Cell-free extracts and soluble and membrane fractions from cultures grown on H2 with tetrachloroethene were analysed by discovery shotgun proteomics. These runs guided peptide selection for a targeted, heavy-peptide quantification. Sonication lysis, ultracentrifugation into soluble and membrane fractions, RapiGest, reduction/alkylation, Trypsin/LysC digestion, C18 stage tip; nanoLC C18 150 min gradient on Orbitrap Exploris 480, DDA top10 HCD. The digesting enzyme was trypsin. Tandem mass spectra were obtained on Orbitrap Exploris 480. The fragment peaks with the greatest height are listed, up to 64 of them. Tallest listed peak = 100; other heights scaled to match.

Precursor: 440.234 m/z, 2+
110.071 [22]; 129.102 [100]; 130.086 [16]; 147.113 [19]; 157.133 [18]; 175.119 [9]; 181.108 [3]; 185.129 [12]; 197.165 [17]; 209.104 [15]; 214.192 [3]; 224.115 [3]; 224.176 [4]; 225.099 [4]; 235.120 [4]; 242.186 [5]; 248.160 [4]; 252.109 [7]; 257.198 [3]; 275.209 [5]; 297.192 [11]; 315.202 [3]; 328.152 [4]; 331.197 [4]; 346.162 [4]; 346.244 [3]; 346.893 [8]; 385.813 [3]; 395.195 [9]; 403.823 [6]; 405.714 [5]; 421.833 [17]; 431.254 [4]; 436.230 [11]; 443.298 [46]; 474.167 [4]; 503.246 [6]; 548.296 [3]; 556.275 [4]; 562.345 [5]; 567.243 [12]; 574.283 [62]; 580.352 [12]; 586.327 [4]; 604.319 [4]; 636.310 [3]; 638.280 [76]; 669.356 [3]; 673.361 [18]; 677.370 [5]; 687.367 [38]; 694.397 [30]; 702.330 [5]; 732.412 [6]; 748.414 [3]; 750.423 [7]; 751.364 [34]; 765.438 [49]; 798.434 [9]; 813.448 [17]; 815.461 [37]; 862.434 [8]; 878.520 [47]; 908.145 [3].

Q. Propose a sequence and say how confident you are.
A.
* KIAGDM(ox)TK (0.99)

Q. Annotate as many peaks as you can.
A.
y1-H2O 129.102
y6 638.280
y6-CH4SO 574.283
y7-CH4SO 687.367
y7 751.364
y1 147.113
y1-NH3 130.086
y5 567.243
y3 395.195
y5-CH4SO 503.246
b2 242.186
b2-H2O 224.176
y3-CH4SO 331.197
y2 248.160
a2 214.192
b7-CH4SO 669.356
Probable second peptide in the scan: LANHPAKK (2+), giving b2 185.129, y2 275.209, y3 346.244, b4 436.230, y4 443.298, y5 580.352, b6 604.319, y6 694.397, b7 732.412, y7 765.438